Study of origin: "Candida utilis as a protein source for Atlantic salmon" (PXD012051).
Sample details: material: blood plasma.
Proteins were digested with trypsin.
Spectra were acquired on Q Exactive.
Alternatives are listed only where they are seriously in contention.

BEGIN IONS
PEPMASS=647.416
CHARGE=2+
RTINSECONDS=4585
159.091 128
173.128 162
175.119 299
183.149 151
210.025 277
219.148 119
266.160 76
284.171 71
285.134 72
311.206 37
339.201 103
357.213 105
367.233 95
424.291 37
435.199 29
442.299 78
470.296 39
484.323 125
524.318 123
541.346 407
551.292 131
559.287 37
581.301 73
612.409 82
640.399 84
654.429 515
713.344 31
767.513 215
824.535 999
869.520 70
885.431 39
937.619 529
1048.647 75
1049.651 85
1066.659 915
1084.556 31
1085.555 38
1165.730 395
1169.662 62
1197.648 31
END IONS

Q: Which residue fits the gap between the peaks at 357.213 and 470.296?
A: The step is 113.083; leucine or isoleucine (L/I) has residue mass 113.084 and matches it.

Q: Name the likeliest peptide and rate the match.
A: KVELGIIGPVIR (secure)

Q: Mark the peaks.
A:
m/z 175.12: y(1)
m/z 339.20: b(3)-H2O
m/z 357.21: b(3)
m/z 367.23: int. IGPV
m/z 442.30: a(4)
m/z 470.30: b(4)
m/z 484.32: y(4)
m/z 524.32: y(5)-NH3
m/z 541.35: y(5)
m/z 612.41: a(6)
m/z 640.40: b(6)
m/z 654.43: y(6)
m/z 767.51: y(7)
m/z 824.54: y(8)
m/z 937.62: y(9)
m/z 1048.65: y(10)-H2O
m/z 1049.65: y(10)-H2O iso1
m/z 1066.66: y(10)
m/z 1165.73: y(11)

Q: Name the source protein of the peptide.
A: ferroxidase (f5, A0A1S3NXF1), residues 460 to 471.

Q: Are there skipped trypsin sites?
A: 1: after K1.

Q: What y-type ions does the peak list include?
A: y1, y4, y5, y6, y7, y8, y9, y10 and y11.